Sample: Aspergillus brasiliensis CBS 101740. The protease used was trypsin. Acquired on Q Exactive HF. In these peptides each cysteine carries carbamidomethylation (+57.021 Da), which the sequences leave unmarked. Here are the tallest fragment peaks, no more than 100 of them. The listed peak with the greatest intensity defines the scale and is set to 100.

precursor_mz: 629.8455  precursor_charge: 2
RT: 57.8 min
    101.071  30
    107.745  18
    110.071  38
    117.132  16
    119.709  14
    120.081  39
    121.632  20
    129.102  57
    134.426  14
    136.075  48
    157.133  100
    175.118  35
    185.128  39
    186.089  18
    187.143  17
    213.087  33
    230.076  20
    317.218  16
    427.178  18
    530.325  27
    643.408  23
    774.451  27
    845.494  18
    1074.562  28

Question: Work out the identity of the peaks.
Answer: y3 at 317.218 | y5 at 530.325 | y6 at 643.408 | y7 at 774.451 | y8 at 845.494 | y10 at 1074.562 | b2 at 185.128 | y1-H2O at 129.102 | a2 at 157.133

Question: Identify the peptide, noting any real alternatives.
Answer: ALDNAMLNVGLK (confidence 99%)

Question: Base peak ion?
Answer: The peak at m/z 157.133 is assigned to a2, which represents the first 2 residues (AL), charge 1+, minus CO.

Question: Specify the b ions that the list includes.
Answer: b2.

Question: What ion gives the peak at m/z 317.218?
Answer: m/z 317.218 is assigned as y3, that is, the last 3 residues (GLK), charge 1+.

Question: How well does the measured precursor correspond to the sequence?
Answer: Calc. m/z 629.8448, error +1.1 ppm.